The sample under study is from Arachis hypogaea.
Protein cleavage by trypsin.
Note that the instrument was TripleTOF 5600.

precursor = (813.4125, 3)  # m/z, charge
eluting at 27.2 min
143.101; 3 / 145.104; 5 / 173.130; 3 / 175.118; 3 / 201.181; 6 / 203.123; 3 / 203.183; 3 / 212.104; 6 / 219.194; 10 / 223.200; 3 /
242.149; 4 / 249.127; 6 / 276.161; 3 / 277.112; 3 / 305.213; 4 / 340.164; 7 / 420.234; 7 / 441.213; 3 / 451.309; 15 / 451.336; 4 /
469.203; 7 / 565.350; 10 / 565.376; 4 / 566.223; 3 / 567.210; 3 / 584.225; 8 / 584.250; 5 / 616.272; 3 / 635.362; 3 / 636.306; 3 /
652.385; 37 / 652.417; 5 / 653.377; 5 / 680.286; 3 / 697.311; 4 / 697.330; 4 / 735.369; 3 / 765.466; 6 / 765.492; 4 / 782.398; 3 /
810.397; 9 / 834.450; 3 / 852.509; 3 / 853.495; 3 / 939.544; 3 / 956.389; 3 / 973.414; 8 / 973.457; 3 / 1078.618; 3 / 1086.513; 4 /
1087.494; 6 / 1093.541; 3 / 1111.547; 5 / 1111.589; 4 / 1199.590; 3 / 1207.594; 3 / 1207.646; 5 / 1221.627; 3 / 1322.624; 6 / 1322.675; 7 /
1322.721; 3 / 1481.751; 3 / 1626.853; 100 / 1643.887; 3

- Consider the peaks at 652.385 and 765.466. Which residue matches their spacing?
  The two peaks differ by 113.081; this matches leucine or isoleucine (L/I), residue mass 113.084.

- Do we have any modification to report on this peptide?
  Yes. Modification(s): an iTRAQ 8-plex tag on K19.

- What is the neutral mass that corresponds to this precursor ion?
  First m/z − 1.00728, then × 3: 2437.216 Da.

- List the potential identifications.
  FEPNQEDLILQGDSSISNK[+304.2054] 0.99

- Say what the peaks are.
  249.127 [a2]; 305.213 [cleaved tag]; 340.164 [int PNQ]; 451.309 [y1]; 469.203 [int EPNQ]; 616.272 [b5]; 635.362 [y3-NH3]; 652.385 [y3]; 697.311 [int PNQEDL]; 765.466 [y4]; 852.509 [y5]; 939.544 [y6]; 956.389 [b8-NH3]; 973.414 [b8]; 1086.513 [b9]; 1111.589 [y8]; 1199.590 [b10]; 1221.627 [y9-H2O]